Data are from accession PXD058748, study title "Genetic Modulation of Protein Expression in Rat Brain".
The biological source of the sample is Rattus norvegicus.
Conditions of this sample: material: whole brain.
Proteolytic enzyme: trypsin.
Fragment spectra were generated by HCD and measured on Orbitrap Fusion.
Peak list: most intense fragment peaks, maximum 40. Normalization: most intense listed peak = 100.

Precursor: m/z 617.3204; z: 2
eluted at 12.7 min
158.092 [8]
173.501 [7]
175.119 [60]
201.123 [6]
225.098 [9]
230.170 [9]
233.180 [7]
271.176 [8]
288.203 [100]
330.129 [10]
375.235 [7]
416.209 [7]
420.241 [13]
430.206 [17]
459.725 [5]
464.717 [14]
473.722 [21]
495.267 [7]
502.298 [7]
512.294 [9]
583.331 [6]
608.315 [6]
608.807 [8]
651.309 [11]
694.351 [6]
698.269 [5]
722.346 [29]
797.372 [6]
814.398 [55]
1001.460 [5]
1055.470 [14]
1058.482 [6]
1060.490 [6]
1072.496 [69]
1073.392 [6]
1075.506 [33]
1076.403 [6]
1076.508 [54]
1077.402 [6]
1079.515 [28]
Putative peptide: [TMTpro]-DC[Carbamidomethyl]AAHSLR
ID confidence: 99%
Mods: a TMTpro tag on the N-terminus and carbamidomethylation on C2; Theoretical neutral mass: 1232.6256 Da; Precursor error: +0.5 ppm; Explained intensity: 58%; Bond coverage: 6 of 7; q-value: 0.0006; Protein match: Metabotropic glutamate receptor 2 (Grm2, P31421); Position in protein: 361-368; Measured neutral mass: 1232.626 Da; Residues the ladder does not order: C2-A3
Peak annotations:
mz,ion
158.092,y1-NH3
175.119,y1
201.123,internal SL
225.098,internal HS
271.176,y2-NH3
288.203,y2
375.235,y3
420.241,b1
430.206,b5^2
464.717,b6-H2O^2
473.722,b6^2
495.267,y4-NH3
512.294,y4
583.331,y5
608.315,p-H2O^2
608.807,p-NH3^2
651.309,b3
694.351,a4
722.346,b4
797.372,y7-NH3
814.398,y7